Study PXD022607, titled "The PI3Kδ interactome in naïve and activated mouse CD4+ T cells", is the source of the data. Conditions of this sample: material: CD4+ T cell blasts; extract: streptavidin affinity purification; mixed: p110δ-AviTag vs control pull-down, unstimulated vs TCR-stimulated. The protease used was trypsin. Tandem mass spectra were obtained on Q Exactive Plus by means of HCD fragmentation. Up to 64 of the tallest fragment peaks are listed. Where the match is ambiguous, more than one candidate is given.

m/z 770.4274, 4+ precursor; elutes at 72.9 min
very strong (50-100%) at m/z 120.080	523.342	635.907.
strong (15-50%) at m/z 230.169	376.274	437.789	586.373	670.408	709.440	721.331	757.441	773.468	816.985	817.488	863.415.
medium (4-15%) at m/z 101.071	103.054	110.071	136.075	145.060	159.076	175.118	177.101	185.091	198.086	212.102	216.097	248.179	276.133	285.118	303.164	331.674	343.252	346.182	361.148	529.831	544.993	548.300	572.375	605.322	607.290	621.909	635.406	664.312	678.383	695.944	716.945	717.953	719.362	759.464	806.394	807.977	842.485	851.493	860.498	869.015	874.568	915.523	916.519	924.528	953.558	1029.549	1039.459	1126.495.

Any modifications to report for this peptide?
Yes, specifically a TMT 6/10/11-plex tag on the N-terminus, a TMT 6/10/11-plex tag on K4 and a TMT 6/10/11-plex tag on K22.

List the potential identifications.
(tmt)-LSSK(tmt)PSLVFQSSQTTGSQSFFK(tmt)
Certainty: 99%
Next best: none close

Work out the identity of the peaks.
101.071: imm Q
120.080: imm F
145.060: internal GS
159.076: internal TG
185.091: internal PS
198.086: internal QS-18
216.097: internal QS
230.169: whole tag
276.133: internal FQ
343.252: b1
376.274: y1
437.789: b4^2
523.342: y2
529.831: b6^2
586.373: b7^2
635.907: b8^2
670.408: y3
709.440: b9^2
757.441: y4
773.468: b10^2
807.977: b11-18^2
816.985: b11^2
817.488: b11^2 13C
851.493: b12-18^2
860.498: b12^2
874.568: b4
915.523: b13-18^2
924.528: b13^2
1029.549: y7

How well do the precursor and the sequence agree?
The m/z calculates to 770.4324, so the error is -6.5 ppm.

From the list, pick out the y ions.
y1, y2, y3, y4 and y7.

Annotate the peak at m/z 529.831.
The peak at m/z 529.831 is the ion b6^2, which here means the first 6 residues (LSSKPS), charge 2+.